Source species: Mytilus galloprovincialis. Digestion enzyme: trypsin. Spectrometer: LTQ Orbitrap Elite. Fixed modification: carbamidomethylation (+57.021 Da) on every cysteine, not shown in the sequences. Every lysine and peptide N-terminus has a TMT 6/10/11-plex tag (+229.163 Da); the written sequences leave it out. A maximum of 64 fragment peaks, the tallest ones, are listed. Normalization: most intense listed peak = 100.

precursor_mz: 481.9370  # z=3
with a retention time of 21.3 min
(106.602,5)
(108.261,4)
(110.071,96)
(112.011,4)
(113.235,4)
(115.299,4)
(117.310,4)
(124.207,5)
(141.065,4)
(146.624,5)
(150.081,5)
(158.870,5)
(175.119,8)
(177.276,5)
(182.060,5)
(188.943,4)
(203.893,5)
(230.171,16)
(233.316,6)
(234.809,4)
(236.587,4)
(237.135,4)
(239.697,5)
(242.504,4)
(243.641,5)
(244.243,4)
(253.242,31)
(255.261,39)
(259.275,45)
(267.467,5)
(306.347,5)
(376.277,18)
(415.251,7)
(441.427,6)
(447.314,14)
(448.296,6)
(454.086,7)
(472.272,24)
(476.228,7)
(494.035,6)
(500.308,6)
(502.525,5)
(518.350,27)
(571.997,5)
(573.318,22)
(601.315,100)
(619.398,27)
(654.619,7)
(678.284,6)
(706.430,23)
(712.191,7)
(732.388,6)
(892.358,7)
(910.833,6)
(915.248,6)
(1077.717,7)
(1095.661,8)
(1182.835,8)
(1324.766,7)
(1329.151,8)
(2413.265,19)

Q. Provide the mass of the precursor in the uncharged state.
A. Mass (neutral) 1442.789 Da, computed as (m/z − 1.00728) × 3.

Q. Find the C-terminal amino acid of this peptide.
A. Lysine (K).

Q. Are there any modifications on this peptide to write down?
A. No modification to report.

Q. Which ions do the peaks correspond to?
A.
* 110.071 = imm. H
* 230.171 = cleaved tag
* 376.277 = y_1
* 415.251 = b_2
* 447.314 = y_2
* 472.272 = b_3
* 518.350 = y_3
* 573.318 = a_4
* 601.315 = b_4
* 619.398 = y_4
* 706.430 = y_5

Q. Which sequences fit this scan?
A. NAGEHSTAAK 99%

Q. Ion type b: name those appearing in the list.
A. b2, b3 and b4.